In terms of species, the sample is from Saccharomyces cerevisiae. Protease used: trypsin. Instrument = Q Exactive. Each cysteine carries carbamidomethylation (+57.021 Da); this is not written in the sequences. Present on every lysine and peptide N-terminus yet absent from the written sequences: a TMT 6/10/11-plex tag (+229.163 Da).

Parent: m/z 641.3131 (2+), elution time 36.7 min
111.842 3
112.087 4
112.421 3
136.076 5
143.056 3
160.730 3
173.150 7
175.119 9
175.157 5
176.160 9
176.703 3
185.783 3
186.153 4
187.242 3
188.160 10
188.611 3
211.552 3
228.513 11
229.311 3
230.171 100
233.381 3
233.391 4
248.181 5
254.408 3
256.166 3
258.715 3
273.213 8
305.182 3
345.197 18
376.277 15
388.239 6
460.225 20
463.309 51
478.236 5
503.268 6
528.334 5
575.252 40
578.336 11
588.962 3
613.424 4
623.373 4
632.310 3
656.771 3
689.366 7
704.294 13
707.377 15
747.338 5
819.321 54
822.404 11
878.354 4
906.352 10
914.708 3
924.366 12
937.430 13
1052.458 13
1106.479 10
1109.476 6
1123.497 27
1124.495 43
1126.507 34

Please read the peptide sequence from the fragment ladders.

The precursor has m/z 641.3131 and charge 2+, which gives a neutral mass of 1280.612 Da.

Starting from water plus a proton (19.018), the y series reads from the C-terminus:
y1 376.277: +357.259 = K(+229.16)
y2 463.309: +87.032 = S
y3 578.336: +115.027 = D
y4 707.377: +129.041 = E
y5 822.404: +115.027 = D
y6 937.430: +115.026 = D
What remains between the final y ion and the whole peptide (MH+)? 344.19 = D with the terminal +229.16

Reading the b ions from the N-terminus, with a proton (1.007) as the start:
b1 345.197: +344.190 = D with the terminal +229.16
b2 460.225: +115.028 = D
b3 575.252: +115.027 = D
b4 704.294: +129.042 = E
b5 819.321: +115.027 = D
b6 906.352: +87.031 = S
From the last b ion up to MH+ less water: 357.26 = K(+229.16)

It matches DDDEDSK, which is 1280.614 Da by calculation.

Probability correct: 99%
Annotated peaks: 230.171 -> cleaved tag | 819.321 -> b5+ | 463.309 -> y2+ | 575.252 -> b3+ | 460.225 -> b2+ | 345.197 -> b1+ | 707.377 -> y4+ | 376.277 -> y1+ | 704.294 -> b4+ | 937.430 -> y6+ | 578.336 -> y3+ | 822.404 -> y5+ | 906.352 -> b6+ | 689.366 -> y4-H2O+ | 878.354 -> a6+ | 632.310 -> precursor-H2O++